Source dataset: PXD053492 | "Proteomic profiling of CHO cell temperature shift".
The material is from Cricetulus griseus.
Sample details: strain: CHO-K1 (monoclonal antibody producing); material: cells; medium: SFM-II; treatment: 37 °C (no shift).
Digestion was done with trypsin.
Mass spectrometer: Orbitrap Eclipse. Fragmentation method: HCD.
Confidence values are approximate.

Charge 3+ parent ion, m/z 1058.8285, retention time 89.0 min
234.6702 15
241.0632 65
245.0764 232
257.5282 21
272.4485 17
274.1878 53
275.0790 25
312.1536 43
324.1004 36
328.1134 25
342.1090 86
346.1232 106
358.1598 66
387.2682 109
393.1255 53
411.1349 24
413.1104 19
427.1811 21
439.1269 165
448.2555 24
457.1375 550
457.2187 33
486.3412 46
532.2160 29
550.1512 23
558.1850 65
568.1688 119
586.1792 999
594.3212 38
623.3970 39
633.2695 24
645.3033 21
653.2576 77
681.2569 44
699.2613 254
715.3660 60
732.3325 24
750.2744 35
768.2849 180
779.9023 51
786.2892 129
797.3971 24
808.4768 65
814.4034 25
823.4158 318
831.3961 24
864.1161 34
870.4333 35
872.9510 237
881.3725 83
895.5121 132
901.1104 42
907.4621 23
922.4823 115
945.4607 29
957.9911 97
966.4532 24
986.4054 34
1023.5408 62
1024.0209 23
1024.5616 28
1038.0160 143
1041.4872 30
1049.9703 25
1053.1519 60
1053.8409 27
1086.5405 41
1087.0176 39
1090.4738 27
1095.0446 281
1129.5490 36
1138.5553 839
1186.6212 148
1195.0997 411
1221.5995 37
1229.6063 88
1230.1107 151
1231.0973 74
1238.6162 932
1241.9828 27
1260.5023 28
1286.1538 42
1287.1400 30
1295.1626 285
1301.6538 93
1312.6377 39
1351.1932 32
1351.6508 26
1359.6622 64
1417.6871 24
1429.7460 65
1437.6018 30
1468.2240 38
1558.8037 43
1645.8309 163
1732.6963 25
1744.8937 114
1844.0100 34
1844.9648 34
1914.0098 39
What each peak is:
241.06 → b2+
245.08 → internal DE
274.19 → y2+
275.08 → internal NC(+57.02)
324.10 → b3-H2O+
328.11 → internal TDE-H2O
342.11 → b3+
346.12 → internal TDE
358.16 → internal DEL
387.27 → y3+
439.13 → b4-H2O+
448.26 → y8++
457.14 → b4+
486.34 → y4+
558.19 → a5+
568.17 → b5-H2O+
586.18 → b5+
623.40 → y5+
681.26 → b6-H2O+
699.26 → b6+
768.28 → b7-H2O+
779.90 → y13++
786.29 → b7+
808.48 → y7+
814.40 → y14-H2O++
823.42 → y14++
872.95 → y15++
881.37 → b8-H2O+
895.51 → y8+
922.48 → y16++
957.99 → y17++
986.41 → b9+
1038.02 → y18++
1053.15 → p-NH3+++
1086.54 → y19-NH3++
1095.04 → y19++
1129.55 → y20-H2O++
1138.56 → y20++
1186.62 → y10+
1195.10 → y21++
1229.61 → y22-H2O++
1230.11 → y22-NH3++
1238.62 → y22++
1260.50 → b11+
1286.15 → y23-H2O++
1295.16 → y23++
1301.65 → y11+
1359.66 → y24++
1429.75 → y12+
1558.80 → y13+
1645.83 → y14+
1744.89 → y15+
Ranked matches:
1. C(+39.99)PTDELSLSNC(+57.02)AVVSEKDYQSGQHVIVR (confidence 75%)